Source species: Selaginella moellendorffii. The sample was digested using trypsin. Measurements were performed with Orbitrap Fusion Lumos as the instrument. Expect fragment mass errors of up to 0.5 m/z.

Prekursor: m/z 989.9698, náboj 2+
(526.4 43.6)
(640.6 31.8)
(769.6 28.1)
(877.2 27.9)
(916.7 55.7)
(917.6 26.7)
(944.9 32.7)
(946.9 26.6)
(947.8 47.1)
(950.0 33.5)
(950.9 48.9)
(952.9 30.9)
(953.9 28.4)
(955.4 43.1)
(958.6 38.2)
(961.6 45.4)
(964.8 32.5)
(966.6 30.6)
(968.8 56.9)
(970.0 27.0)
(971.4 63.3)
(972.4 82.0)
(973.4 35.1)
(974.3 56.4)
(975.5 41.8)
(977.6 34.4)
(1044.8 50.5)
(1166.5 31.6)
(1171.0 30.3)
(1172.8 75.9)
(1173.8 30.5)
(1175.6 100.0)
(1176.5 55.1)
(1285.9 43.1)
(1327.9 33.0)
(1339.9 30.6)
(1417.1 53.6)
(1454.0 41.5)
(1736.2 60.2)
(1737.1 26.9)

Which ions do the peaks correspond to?
526.4 y5, 640.6 y6, 769.6 y7, 916.7 y8, 1044.8 y9, 1172.8 y10, 1285.9 y11, 1417.1 y12, 1339.9 b11, 1454.0 b12, 1736.2 b15, 1173.8 y10 isotope, 1737.1 b15 isotope

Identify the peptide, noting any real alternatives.
TPNSYMLQQFENPANPK, 85%; else TPNAYM[Oxidation]LQQFENPANPK, 15%
More than one sequence is compatible with the scan.

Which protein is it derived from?
Cysteine synthase (SELMODRAFT_232271, D8RT31), residues 122 to 138.

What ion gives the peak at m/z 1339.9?
m/z 1339.9 represents b11, namely the first 11 residues (TPNSYMLQQFE), charge 1+.